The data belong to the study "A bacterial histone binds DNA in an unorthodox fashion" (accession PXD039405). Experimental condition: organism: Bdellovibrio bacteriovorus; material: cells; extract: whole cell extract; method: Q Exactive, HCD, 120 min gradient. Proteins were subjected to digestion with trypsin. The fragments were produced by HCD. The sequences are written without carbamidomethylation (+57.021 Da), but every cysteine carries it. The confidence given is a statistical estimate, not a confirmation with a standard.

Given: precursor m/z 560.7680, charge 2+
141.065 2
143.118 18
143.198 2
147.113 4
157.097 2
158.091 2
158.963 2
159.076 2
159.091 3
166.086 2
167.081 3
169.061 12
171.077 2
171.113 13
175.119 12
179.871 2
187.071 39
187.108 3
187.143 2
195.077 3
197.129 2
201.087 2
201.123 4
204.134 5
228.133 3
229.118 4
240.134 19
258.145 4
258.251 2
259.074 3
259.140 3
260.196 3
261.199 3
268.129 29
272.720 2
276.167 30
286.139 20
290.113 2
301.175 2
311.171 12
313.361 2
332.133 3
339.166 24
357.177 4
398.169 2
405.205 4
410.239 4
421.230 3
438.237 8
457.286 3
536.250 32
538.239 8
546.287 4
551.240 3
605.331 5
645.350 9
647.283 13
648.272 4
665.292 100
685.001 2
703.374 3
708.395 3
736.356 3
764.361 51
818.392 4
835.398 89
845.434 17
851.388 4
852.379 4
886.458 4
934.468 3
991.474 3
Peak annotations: 143.118 (int. VA-CO), 157.097 (int. GV), 158.091 (y1-NH3), 159.076 (a2), 169.061 (b2-H2O), 171.113 (int. VA), 175.119 (y1), 187.071 (b2), 201.123 (int. VE-CO), 228.133 (int. GVA), 229.118 (int. VE), 258.145 (a3), 259.140 (y2-NH3), 268.129 (b3-H2O), 276.167 (y2), 286.139 (b3), 339.166 (b4-H2O), 357.177 (b4), 405.205 (y3), 438.237 (b5-H2O), 536.250 (y4), 647.283 (y5-H2O), 648.272 (y5-NH3), 665.292 (y5), 764.361 (y6), 835.398 (y7), 934.468 (y8)
First choice: EGVAVEMETR (near certain, 99%)
Modified residues: none
Elemental formula: C45H77N13O18S
Theoretical neutral mass: 1119.5230 Da
Precursor error: -1.4 ppm
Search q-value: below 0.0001
Observed mass: 1119.521 Da
Order taken from the database: E1-G2